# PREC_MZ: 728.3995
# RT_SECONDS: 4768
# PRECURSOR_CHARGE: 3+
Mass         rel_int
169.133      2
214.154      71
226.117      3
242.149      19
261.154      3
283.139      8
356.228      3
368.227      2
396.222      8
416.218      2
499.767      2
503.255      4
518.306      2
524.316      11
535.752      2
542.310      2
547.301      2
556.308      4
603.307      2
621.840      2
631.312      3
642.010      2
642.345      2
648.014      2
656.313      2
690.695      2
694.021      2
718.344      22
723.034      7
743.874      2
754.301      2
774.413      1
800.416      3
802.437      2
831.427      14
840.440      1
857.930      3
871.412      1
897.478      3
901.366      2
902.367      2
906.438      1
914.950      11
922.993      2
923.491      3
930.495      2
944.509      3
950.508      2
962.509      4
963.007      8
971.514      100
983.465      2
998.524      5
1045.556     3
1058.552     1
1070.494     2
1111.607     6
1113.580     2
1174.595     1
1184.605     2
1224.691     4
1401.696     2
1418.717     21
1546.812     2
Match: [+57.0215]-ALPGQLKPFETLLSQNQGGK
How sure: 0.70
Annotated peaks: 971.514 is y18++, 214.154 is a2+, 718.344 is y7+, 1418.717 is y13+, 242.149 is b2+, 831.427 is y8+, 524.316 is PGQLK internal, 283.139 is PGQ internal, 963.007 is y18-NH3++, 396.222 is b4+, 503.255 is y5+, 962.509 is y18-H2O++, 631.312 is y6+, 1045.556 is y10+, 944.509 is y9+, 923.491 is y17++ iso1, 261.154 is y3+, 648.014 is y18+++, 368.227 is a4+, 922.993 is y17++, 416.218 is y8++, 1401.696 is y13-NH3+, 1546.812 is y14+, 1174.595 is y11+

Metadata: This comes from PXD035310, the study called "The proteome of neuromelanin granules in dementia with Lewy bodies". Sample origin: Homo sapiens. The protease here was trypsin. Note that the data were acquired on Orbitrap Fusion Lumos with HCD fragmentation.